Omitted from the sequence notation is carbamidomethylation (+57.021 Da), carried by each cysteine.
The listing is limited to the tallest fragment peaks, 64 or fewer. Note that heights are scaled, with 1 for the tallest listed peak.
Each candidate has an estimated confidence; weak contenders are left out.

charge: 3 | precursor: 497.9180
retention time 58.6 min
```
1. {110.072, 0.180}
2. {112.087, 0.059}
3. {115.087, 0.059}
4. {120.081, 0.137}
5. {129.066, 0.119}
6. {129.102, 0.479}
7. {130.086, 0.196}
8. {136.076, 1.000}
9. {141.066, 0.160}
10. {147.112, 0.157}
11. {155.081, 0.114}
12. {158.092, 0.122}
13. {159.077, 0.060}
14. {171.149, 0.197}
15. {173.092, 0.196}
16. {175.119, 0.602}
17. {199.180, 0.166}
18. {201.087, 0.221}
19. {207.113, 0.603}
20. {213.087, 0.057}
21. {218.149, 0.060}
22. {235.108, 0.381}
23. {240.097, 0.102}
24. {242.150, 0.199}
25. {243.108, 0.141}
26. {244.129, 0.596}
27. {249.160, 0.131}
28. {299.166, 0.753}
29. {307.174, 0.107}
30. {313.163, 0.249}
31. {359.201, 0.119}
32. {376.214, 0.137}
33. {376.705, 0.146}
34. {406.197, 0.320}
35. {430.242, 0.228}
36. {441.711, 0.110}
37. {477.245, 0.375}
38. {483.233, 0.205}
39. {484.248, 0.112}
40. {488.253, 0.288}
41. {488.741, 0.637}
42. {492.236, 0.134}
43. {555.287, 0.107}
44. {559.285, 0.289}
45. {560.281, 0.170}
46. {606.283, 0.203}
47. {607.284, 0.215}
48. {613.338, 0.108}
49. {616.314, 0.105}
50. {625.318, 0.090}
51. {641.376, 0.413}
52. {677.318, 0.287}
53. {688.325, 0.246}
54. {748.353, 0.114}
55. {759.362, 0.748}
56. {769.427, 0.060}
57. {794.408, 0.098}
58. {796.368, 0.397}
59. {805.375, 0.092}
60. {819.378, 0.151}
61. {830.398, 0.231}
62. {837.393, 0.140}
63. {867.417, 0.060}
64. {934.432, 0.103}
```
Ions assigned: 136.08 (imm. Y), 129.10 (y1-H2O), 406.20 (b7++), 488.25 (b4), 313.16 (b5++), 483.23 (b9-H2O++), 130.09 (y1-NH3), 110.07 (imm. H), 147.11 (y1), 120.08 (imm. F), 492.24 (b9++), 441.71 (b8++), 625.32 (b5), 867.42 (y8), 218.15 (y2), 112.09 (imm. R-NH3)
Peptide call: FRPSHADATYQAK 0.99
Mods: none
Mass error: +3.7 ppm
Bond coverage: 7 of 12
Stretches of unproven order: F1-S4, A6-D7, Y10-Q11

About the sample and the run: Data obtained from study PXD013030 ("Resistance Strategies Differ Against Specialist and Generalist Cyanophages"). Recorded for this sample: organism: Synechococcus; treatment: cyanophage infection. The enzyme used for digestion was trypsin. Instrument and fragmentation method: Q Exactive, HCD.